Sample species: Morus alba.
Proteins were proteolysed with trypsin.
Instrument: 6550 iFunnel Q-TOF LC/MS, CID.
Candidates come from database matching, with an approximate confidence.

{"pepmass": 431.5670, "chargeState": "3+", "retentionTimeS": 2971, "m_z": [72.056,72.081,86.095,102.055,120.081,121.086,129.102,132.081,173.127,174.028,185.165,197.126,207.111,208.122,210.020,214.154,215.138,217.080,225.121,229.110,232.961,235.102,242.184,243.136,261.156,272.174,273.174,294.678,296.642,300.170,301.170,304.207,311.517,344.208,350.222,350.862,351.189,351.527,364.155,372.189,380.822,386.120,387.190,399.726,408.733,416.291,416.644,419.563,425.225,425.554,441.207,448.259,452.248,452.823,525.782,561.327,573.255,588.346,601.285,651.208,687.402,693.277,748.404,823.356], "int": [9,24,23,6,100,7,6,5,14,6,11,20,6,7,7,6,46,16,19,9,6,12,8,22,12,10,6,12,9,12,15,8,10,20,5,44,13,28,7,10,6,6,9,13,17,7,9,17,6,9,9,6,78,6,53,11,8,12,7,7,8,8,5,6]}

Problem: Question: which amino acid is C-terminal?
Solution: R, that is, arginine.

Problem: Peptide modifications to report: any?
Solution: No modifications to list.

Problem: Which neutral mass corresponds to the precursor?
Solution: 1291.679 Da. Working: subtract the proton mass 1.00728 from the m/z, then multiply by 3.

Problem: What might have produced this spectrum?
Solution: ELFSEVGDLKR (prob. 99%)

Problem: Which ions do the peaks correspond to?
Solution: immonium V (72.081), immonium L/I (86.095), a1 (102.055), immonium F (120.081), a2 (215.138), internal SE (217.080), b2-H2O (225.121), internal LK (242.184), b2 (243.136), y5^2 (294.678), y6^2 (344.208), b3-H2O (372.189), y7-H2O^2 (399.726), y7^2 (408.733), y3 (416.291), y8^2 (452.248), y9^2 (525.782), y5 (588.346), y6 (687.402)

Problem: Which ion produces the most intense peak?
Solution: m/z 120.081, ion immonium F, the immonium ion of phenylalanine.

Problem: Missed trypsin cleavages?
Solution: The peptide has 1, after K10.

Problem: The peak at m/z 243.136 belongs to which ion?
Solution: The signal at m/z 243.136 is annotated b2: the first 2 residues (EL), charge 1+.